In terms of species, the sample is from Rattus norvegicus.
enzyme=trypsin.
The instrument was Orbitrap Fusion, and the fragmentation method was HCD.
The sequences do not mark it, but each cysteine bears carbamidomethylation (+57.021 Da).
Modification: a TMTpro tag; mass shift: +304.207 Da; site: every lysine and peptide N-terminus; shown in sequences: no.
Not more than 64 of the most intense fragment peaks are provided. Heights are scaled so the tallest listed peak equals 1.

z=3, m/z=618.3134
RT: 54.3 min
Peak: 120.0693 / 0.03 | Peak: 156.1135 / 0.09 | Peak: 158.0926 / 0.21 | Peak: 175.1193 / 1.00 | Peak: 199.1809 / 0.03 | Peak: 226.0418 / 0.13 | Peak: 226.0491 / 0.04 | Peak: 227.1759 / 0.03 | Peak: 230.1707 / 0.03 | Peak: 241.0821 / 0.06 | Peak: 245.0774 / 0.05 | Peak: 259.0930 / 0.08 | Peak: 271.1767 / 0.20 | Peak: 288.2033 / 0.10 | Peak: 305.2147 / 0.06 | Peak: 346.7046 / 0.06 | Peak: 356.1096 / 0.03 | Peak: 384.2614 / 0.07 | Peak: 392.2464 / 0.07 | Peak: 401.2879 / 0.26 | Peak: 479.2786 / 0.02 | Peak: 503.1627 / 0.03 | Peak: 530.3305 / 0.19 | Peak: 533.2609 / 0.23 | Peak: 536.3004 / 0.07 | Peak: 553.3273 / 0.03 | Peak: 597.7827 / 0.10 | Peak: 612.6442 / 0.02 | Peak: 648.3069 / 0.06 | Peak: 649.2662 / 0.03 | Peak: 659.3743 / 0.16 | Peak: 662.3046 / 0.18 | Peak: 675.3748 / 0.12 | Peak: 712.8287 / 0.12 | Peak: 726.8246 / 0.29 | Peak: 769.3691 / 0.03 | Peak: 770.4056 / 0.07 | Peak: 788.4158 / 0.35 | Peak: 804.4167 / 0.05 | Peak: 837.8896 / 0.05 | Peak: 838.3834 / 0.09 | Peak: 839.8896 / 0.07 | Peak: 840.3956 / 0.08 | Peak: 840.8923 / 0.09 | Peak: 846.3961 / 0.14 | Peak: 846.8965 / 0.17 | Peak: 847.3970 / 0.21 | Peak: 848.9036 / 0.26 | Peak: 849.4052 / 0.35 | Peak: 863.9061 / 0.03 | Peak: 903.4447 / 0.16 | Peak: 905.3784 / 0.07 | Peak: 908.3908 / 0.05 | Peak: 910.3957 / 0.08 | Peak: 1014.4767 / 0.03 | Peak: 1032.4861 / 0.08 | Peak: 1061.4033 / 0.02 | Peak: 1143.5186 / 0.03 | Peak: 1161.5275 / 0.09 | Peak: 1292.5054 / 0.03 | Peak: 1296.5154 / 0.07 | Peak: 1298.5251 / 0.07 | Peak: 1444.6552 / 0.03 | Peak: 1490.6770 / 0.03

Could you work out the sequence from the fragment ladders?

The 3+ precursor ion, m/z 618.3134, has neutral mass 1851.918 Da.

The y series is read from the C-terminus and starts from water plus a proton (19.018):
y1 175.1193: +156.1015 = R
y2 288.2033: +113.0840 = L/I
y3 401.2879: +113.0846 = L/I
y4 530.3305: +129.0426 = E
y5 659.3743: +129.0438 = E
y6 788.4158: +129.0415 = E
y7 903.4447: +115.0289 = D
y8 1032.4861: +129.0414 = E
y9 1161.5275: +129.0414 = E
Difference between MH+ and the last y ion: 691.40 = an open gap

b series, read from the N-terminus, starting from a proton (1.007):
b1 392.2464: +391.2391 = S with the terminal +304.21
b2 479.2786: +87.0322 = S
b3 536.3004: +57.0218 = G

The complement of y 1161.5275 lies 156.11 from b 536.3004: R

The peptide assignment is SSGREEDEEELLR, for which the calculated mass is 1851.913 Da. Caveat: nothing in these steps tells L from I.

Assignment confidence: 0.99
Identified fragments: 158.09: y1-NH3 | 175.12: y1 | 199.18: int LL-CO | 227.18: int LL | 241.08: int EE-H2O | 245.08: int ED | 259.09: int EE | 271.18: y2-NH3 | 288.20: y2 | 305.21: whole tag | 346.70: b4++ | 384.26: y3-NH3 | 392.25: b1 | 401.29: y3 | 479.28: b2 | 503.16: int EEDE | 530.33: y4 | 533.26: b7++ | 536.30: b3 | 597.78: b8++ | 659.37: y5 | 662.30: b9++ | 675.37: b4-NH3 | 726.82: b10++ | 770.41: y6-H2O | 788.42: y6 | 804.42: b5-NH3 | 903.44: y7 | 1014.48: y8-H2O | 1032.49: y8 | 1143.52: y9-H2O | 1161.53: y9 | 1444.66: y12-NH3